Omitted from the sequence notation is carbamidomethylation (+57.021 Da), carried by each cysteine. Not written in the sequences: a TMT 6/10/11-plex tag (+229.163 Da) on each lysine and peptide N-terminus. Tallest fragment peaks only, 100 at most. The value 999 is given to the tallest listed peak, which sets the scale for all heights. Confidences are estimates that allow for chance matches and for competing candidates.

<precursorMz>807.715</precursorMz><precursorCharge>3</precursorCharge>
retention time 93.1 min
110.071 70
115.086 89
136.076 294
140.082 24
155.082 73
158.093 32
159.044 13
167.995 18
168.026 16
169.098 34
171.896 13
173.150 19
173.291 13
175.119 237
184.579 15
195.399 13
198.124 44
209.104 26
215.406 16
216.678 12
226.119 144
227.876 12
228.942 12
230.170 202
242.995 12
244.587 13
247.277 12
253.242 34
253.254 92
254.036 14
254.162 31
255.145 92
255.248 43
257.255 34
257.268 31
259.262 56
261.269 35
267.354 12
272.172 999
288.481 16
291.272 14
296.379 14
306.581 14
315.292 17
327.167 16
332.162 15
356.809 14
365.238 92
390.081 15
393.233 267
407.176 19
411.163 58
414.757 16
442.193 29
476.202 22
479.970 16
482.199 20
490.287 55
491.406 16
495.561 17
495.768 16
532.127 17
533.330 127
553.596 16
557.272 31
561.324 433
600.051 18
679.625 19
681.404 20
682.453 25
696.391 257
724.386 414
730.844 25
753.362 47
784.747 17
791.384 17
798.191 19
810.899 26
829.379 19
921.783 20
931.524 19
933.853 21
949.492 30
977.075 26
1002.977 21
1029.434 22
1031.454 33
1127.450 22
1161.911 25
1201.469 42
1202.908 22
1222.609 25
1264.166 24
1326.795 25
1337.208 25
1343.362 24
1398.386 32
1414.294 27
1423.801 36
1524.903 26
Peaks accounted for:
110.071,imm H
136.076,imm Y
155.082,internal-PG
158.093,y1-17
169.098,internal-PA
175.119,y1
198.124,internal-PQ-28
209.104,internal-AH
226.119,internal-PQ
230.170,tag ion
254.162,y2-18
255.145,y2-17
272.172,y2
327.167,internal-PGAT
332.162,internal-PAY
365.238,a1
393.233,b1
411.163,internal-HTGD
442.193,internal-PGATD
490.287,b2
533.330,a3
557.272,internal-PAYPQ
561.324,b3
696.391,a4
724.386,b4
753.362,y7
949.492,b6
1031.454,y9
Top hit: YPAYPQPGATDYDAHTGDPR
Probability correct: 0.90
Modified residues: only the fixed ones | Elemental formula: C105[13C]4H154N27[15N]O35 | Monoisotopic mass: 2420.1236 Da | Explained intensity: 72% | Cleavages seen: 9 of 19 | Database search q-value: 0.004 | Measured neutral mass: 2420.123 Da | Order taken from the database: P5-Q6, P7-D11, Y12-D13, A14-D18

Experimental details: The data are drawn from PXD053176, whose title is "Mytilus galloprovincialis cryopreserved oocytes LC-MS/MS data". The sample is from Mytilus galloprovincialis. Recorded for this sample: material: oocytes; multiplexed conditions: seawater control, DMSO 1.5 M, ethylene glycol 1.5 M, each cryoprotectant with flash freezing or monitored slow freezing; fraction: 2. Proteolysis: trypsin. For these measurements the instrument was LTQ Orbitrap Elite.